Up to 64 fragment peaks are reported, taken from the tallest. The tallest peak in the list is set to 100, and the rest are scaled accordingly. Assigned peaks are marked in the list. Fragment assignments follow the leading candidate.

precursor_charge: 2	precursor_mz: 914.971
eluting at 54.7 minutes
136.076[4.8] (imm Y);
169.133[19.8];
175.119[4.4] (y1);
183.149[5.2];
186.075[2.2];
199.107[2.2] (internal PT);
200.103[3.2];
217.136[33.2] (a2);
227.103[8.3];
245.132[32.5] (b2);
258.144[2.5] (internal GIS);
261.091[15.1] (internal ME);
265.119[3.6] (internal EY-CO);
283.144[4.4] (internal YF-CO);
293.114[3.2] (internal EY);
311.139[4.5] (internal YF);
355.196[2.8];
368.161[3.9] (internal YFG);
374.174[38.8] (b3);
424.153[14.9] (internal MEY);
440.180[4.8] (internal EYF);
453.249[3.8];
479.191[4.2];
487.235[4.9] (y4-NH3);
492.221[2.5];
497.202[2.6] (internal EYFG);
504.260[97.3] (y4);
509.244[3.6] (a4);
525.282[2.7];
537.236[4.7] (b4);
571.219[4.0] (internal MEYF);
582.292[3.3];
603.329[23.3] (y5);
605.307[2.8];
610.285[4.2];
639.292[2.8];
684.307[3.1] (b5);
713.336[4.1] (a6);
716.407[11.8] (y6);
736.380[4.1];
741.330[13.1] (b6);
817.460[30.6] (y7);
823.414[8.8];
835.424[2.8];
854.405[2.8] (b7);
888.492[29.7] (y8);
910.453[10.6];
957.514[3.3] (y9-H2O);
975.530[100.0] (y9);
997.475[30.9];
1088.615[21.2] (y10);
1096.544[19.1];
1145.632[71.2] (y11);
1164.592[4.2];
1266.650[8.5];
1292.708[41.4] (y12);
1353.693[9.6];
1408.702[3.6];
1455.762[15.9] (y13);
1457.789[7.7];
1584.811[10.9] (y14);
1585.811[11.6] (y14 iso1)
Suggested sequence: IMEYFGISATLVPTMR [99%]
Modifications: none
Theoretical neutral mass: 1827.9263 Da
Matched intensity: 79%
Bonds covered: 12 of 15
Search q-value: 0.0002
Measured neutral mass: 1827.927 Da

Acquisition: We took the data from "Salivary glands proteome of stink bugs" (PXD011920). Conditions of this sample: material: salivary glands (mature females); extract: soluble protein, trypsin digest. Protease used: trypsin. Acquisition was done on Q Exactive Plus.